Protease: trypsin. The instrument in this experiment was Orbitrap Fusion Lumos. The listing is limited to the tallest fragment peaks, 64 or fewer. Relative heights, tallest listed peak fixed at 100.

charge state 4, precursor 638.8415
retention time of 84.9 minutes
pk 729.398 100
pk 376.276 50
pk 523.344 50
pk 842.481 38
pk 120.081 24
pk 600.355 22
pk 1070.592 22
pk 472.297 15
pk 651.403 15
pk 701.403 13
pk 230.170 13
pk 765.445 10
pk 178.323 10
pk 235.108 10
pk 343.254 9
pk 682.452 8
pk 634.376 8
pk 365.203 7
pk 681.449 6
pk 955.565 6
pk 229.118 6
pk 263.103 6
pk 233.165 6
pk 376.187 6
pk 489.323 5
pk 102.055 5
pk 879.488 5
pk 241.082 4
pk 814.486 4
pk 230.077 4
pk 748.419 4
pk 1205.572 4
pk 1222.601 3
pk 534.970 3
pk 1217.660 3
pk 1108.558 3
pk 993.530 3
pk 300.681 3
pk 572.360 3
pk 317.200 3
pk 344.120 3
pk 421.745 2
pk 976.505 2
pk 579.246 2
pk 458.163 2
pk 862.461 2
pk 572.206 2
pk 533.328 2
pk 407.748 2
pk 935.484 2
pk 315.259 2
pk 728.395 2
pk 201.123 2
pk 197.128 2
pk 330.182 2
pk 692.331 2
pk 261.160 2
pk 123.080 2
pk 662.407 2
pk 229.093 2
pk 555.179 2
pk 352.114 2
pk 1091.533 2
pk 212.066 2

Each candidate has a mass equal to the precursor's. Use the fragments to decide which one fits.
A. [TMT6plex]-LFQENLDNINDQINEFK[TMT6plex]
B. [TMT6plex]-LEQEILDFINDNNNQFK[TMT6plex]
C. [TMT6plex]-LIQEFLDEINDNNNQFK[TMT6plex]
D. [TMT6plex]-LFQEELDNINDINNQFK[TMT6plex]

[TMT6plex]-LEQEILDFINDNNNQFK[TMT6plex], candidate B.

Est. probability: 99%
Fragment ions: 729.398 = b4, 376.276 = y1, 523.344 = y2, 842.481 = b5, 120.081 = immonium F, 600.355 = b3, 1070.592 = b7, 472.297 = b2, 651.403 = y3, 701.403 = a4, 230.170 = tag ion, 765.445 = y4, 235.108 = internal DF-CO, 343.254 = b1, 634.376 = y3-NH3, 955.565 = b6, 229.118 = internal LD, 263.103 = internal DF, 233.165 = internal FI-CO, 376.187 = internal LDF, 102.055 = immonium E, 879.488 = y5, 814.486 = a5, 230.077 = internal ND, 748.419 = y4-NH3, 1205.572 = y8-NH3, 1222.601 = y8, 1217.660 = b8, 1108.558 = y7, 993.530 = y6, 572.360 = a3, 344.120 = internal NDN, 976.505 = y6-NH3, 458.163 = internal NDNN, 862.461 = y5-NH3, 315.259 = a1, 201.123 = internal LD-CO, 261.160 = internal FI, 229.093 = internal NN, 1091.533 = y7-NH3